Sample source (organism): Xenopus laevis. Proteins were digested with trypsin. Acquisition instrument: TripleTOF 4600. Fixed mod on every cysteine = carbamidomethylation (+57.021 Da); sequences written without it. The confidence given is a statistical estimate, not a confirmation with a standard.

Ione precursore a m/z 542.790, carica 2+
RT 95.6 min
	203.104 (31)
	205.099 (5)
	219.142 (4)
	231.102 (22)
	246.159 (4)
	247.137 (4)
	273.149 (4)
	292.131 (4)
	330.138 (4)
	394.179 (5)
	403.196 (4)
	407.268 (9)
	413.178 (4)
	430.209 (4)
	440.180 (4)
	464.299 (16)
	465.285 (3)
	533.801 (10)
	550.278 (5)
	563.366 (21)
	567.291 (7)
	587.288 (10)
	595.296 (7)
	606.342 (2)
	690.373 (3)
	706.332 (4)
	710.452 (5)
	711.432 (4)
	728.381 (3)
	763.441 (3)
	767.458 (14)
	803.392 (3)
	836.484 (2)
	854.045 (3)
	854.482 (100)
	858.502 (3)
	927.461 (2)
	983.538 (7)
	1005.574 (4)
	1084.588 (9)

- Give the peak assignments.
  407.268 → y3+ +FIK
464.299 → y4+ +G
563.366 → y5+ +V
767.458 → y7+ +GF
854.482 → y8+ +S
983.538 → y9+ +E
231.102 → b2+ +TE
836.484 → y8-H2O+
203.104 → a2+
1084.588 → precursor+
205.099 → int GF

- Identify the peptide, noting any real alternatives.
  - TESGFVGFIK, confident, 99%

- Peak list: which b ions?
  b2.

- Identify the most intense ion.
  mz=854.482; ion=y8+; description=the last 8 residues (SGFVGFIK), charge 1+

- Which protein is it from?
  Protein disulfide-isomerase A5 (pdia5.S, A0A8J0TST0), residues 513 to 522 (other genes whose proteins hold it: 1).